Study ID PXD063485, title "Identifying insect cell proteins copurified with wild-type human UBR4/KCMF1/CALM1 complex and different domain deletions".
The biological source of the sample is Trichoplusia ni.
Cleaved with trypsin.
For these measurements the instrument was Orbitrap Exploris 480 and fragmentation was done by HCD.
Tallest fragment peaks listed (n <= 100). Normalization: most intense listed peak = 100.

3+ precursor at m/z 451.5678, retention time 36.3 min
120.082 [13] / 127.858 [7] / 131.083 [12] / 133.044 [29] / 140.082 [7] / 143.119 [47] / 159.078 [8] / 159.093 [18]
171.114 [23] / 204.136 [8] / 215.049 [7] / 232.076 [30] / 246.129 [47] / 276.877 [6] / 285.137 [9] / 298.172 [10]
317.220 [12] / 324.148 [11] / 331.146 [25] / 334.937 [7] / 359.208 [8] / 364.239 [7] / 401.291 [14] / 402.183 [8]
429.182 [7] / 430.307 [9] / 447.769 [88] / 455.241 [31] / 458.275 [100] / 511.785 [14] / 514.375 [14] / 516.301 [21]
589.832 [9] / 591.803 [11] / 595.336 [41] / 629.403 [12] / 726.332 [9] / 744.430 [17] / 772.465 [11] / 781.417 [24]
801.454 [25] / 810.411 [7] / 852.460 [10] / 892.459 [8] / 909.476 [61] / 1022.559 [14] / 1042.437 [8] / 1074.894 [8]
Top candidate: VAC[Carbamidomethyl]IGAWHPSRV, probability 99%
Monoisotopic mass: 1351.6819 Da
Explained intensity: 54%
Cleavages seen: 7 of 11
Observed mass: 1351.682 Da
Termini: one end was not made by the enzyme
Order not shown by the fragments: V1-A2, P9-V12
Annotated peaks: y4 at 458.275; y5 at 595.336; y5(2+) at 298.172; y6 at 781.417; y7 at 852.460; y8 at 909.476; y8(2+) at 455.241; y9 at 1022.559; y9(2+) at 511.785; y10(2+) at 591.803; b2 at 171.114; b3 at 331.146; a2 at 143.119; internal-AC[Carbamidomethyl] at 232.076; internal-WH at 324.148; internal-AC[Carbamidomethyl]IG at 402.183; C(cam) immonium at 133.044; W immonium at 159.093